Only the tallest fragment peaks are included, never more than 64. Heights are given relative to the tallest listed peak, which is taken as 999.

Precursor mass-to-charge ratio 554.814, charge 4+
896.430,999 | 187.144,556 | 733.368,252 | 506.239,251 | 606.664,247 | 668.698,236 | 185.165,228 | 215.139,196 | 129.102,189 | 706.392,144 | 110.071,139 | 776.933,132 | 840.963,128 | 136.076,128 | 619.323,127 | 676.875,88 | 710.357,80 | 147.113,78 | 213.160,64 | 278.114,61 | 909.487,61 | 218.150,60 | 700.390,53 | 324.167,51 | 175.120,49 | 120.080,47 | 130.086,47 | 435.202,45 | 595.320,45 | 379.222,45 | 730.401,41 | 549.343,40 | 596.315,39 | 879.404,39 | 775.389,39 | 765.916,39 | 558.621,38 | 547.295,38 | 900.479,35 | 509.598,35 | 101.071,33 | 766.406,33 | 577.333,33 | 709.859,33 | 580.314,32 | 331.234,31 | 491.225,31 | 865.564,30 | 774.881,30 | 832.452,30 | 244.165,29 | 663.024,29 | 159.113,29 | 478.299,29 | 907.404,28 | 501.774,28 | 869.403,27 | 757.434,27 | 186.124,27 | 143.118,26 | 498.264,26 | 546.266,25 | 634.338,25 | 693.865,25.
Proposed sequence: VLSVHQSLLGGRPDAHAFLAK
Conf.: high
Modifications: none; Source protein: DUF2851 family protein (Amuc_1121, B2UR62); Protein positions: 405-425; Measured neutral mass: 2215.227 Da; Stretches of unproven order: S3-V4, S7-L8, L9-D14
Identified fragments: 147.11: y1 | 218.15: y2 | 331.23: y3 | 478.30: y4 | 549.34: y5 | 757.43: y7 | 379.22: y7++ | 676.88: y13++ | 776.93: y15++ | 840.96: y16++ | 909.49: y17++ | 606.66: y17+++ | 668.70: y19+++ | 501.77: y19++++ | 706.39: y20+++ | 213.16: b2 | 730.40: b14++ | 765.92: b15++ | 580.31: b17+++ | 129.10: y1-H2O | 130.09: y1-NH3 | 832.45: y16-NH3++ | 900.48: y17-H2O++ | 185.17: a2 | 324.17: SVH internal | 101.07: Q immonium | 110.07: H immonium | 120.08: F immonium
Probable co-eluting peptide: TIYNIAMER (2+, m/z 555.79): 175.12: y1 | 215.14: b2 | 435.20: y3 | 506.24: y4 | 619.32: y5 | 733.37: y6 | 896.43: y7

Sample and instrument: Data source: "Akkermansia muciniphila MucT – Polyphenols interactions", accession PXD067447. Organism(s): Akkermansia muciniphila ATCC BAA-835. Conditions of this sample: strain: MucT (ATCC BAA-835); material: cells; medium: basal medium; treatment: vehicle control; time: 12 h. Proteolysis: trypsin. Peptides were fragmented with HCD and the spectra were recorded on Orbitrap Exploris 480.